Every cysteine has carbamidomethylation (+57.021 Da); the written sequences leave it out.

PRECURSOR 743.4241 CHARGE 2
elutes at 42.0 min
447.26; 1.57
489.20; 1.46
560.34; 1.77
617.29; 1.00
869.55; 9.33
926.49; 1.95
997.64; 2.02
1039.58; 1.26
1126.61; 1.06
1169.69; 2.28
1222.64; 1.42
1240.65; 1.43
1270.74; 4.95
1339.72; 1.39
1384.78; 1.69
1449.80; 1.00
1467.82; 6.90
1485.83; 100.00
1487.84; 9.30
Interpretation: TVQRLQAEISNVK
ID confidence: good, 90%
Formula: C63H112N20O21
Mass error: +1.7 ppm
Bonds covered: 6 of 12
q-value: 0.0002
Observed mass: 1484.834 Da
Residues the ladder does not order: V2-E8
Peak labels: 447.26: y4+, 560.34: y5+, 926.49: b8+, 1039.58: b9+, 1126.61: b10+, 1222.64: b11-H2O+, 1240.65: b11+, 1339.72: b12+, 1384.78: y12+, 1485.83: p+

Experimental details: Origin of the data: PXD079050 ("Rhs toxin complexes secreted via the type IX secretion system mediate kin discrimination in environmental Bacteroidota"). The sample under study is from Chryseobacterium nematophagum. The sample: material: culture supernatant (secreted proteins); time: overnight culture; extract: TCA precipitation. Protease: trypsin. Measurements were performed with timsTOF HT as the instrument.